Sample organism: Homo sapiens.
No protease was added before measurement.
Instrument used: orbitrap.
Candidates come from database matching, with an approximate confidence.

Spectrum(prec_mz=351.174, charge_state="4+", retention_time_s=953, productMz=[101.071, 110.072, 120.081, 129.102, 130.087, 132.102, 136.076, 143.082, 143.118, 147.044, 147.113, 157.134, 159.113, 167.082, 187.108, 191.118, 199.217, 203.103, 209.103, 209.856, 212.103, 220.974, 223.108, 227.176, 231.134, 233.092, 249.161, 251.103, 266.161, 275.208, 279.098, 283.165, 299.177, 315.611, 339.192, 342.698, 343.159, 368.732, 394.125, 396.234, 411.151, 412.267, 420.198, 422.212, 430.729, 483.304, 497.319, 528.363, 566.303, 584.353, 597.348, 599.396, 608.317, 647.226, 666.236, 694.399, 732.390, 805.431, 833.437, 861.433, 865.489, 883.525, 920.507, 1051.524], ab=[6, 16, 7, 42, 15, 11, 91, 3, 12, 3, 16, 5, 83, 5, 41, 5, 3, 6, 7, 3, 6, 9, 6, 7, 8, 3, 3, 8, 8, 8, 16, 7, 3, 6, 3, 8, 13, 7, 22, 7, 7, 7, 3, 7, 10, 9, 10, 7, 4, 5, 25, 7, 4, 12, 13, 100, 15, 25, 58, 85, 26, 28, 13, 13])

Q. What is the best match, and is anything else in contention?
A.
1. SVYDDQPNAHKK 0.99

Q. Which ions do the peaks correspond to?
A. 694.399 = y6; 136.076 = imm. Y; 159.113 = a2; 129.102 = y1-H2O; 187.108 = b2; 597.348 = y5; 805.431 = y7-NH3; 394.125 = YDD internal; 110.072 = imm. H; 147.113 = y1; 279.098 = YD internal; 130.087 = y1-NH3; 483.304 = y4; 266.161 = HK internal; 251.103 = YD-CO internal; 275.208 = y2; 209.103 = AH internal; 412.267 = y3; 101.071 = imm. Q; 212.103 = PN internal; 339.192 = y6-NH3²⁺; 299.177 = y5²⁺; 420.198 = PNAH internal

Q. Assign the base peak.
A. The signal at m/z 694.399 corresponds to y6, namely the last 6 residues (PNAHKK), charge 1+.

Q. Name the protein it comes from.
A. Exocyst complex component 6 (EXOC6, Q8TAG9), residues 35 to 46.

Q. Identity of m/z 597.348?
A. That's y5 at m/z 597.348, in other words the last 5 residues (NAHKK), charge 1+.

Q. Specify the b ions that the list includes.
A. b2.